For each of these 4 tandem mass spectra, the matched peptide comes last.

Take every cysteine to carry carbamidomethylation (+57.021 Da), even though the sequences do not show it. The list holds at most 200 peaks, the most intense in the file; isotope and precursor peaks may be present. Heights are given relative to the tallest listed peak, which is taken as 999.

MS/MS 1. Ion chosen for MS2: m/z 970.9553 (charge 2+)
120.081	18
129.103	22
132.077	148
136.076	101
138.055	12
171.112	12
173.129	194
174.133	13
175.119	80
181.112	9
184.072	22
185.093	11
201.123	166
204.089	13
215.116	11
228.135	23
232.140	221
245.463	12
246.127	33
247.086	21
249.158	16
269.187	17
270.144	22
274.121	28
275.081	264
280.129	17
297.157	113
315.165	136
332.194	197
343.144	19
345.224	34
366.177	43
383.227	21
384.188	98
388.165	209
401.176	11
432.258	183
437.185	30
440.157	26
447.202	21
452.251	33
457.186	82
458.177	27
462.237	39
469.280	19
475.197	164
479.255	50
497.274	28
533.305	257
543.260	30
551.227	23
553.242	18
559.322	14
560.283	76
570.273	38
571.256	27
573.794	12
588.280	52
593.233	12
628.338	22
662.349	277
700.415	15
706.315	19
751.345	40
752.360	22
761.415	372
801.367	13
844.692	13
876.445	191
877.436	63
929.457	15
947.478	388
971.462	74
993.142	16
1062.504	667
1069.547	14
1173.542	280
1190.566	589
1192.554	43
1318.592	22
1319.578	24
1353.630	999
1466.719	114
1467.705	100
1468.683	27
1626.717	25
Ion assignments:
ion	m/z
imm(Y)	136.076
int IG	171.112
a2	173.129
a2 13C	174.133
y1	175.119
b2	201.123
y2-NH3	215.116
int LN	228.135
y2	232.140
int CL-CO	246.127
int NC-CO	247.086
int CL	274.121
int NC	275.081
b3-H2O	297.157
b3	315.165
y3	345.224
int LNC	388.165
y4	432.258
int CLY	437.185
a4	447.202
b4-H2O	457.186
b4	475.197
y5	533.305
int NCLY	551.227
a5	560.283
b5-H2O	570.273
b5-NH3	571.256
b5	588.280
y6	662.349
b6	751.345
y7	761.415
y8	876.445
y9	947.478
y10	1062.504
y11-NH3	1173.542
y11	1190.566
y12	1353.630
y13	1466.719
Candidate sequences: {"SLNCLYQDADVETSIGR": "99%"}
Molecular formula: C80H129N23O31S | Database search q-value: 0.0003 | Observed mass: 1939.896 Da

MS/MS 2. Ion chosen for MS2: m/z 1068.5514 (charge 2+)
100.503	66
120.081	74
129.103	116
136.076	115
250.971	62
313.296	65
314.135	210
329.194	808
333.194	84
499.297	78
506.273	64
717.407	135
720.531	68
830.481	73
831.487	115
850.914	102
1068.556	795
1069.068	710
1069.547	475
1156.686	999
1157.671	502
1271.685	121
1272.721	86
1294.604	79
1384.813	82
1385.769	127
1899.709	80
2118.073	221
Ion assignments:
ion	m/z
imm(F)	120.081
b3-H2O	314.135
y3	329.194
y5	499.297
y7	717.407
y8	830.481
prec 2+	1068.556
y11	1156.686
y13	1384.813
Candidate sequences: {"ETTFTGDIDPTKLFAAVPGR": "90%"}
Molecular formula: C96H150N24O31 | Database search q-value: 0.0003 | Observed mass: 2135.088 Da

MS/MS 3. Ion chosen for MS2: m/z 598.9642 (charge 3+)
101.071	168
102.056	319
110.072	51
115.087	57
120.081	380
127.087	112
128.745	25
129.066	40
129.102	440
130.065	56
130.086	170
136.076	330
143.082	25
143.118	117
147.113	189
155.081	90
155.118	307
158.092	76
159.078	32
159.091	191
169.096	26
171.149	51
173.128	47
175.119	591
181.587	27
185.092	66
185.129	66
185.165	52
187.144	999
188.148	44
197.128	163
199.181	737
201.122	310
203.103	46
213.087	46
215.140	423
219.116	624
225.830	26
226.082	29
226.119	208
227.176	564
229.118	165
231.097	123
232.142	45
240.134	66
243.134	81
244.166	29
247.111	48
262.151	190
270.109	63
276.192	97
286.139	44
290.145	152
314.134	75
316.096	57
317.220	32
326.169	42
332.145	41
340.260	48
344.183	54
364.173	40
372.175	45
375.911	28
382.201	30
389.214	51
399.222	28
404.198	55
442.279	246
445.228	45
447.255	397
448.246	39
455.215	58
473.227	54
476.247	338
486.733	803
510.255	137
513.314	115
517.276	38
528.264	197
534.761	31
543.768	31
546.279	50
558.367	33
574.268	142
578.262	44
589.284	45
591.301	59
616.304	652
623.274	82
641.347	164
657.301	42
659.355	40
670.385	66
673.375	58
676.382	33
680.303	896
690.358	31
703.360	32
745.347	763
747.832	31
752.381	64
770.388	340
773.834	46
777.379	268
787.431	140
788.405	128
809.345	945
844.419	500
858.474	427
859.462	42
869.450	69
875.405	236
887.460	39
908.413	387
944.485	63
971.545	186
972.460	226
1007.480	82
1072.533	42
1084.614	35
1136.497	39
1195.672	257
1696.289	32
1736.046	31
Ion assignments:
ion	m/z
imm(E)	102.056
y1-NH3	158.092
y1	175.119
a2	187.144
a2 13C	188.148
b2-H2O	197.128
b2	215.140
int VEG	286.139
y2	290.145
int TEL-H2O	326.169
y6-NH3 2+	332.145
int TEL	344.183
int ELE	372.175
y3	389.214
b4-H2O	399.222
int LTTE	445.228
int TELE	473.227
y4	476.247
b5-H2O	528.264
b5	546.279
y11-H2O 2+	616.304
y5	623.274
b6-H2O	641.347
b6	659.355
y6	680.303
y7-CH4SO	745.347
b7-H2O	770.388
b7	788.405
y7	809.345
y8-CH4SO	844.419
b8-H2O	869.450
b8	887.460
y8	908.413
y9	1007.480
y10-CH4SO	1072.533
Candidate sequences: {"TLTTELEVVEGM[Oxidation]SVDR": "99%"}
Molecular formula: C74H127N19O30S | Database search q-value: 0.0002 | Observed mass: 1793.871 Da

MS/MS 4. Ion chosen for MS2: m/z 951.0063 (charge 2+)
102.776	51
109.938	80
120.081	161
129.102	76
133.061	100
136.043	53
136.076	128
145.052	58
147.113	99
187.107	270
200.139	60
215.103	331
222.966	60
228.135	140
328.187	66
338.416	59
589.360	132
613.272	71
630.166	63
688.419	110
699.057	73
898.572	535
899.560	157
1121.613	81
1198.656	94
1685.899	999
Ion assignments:
ion	m/z
imm(F)	120.081
y1-H2O	129.102
y1	147.113
a2	187.107
int LN-CO	200.139
b2	215.103
int LN	228.135
b3	328.187
y5	589.360
y6	688.419
y8	898.572
y11	1198.656
Candidate sequences: {"DVLNFNANDPIVSELLK": "90%"}
Molecular formula: C85H137N21O28 | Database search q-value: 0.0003 | Observed mass: 1899.998 Da

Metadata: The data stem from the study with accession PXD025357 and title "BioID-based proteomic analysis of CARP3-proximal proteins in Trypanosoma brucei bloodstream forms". Taxon: Trypanosoma brucei. The proteins underwent trypsin digestion. Analysis was carried out on Q Exactive. Processing: isotope clusters collapsed and converted to charge 1; other peaks left as measured.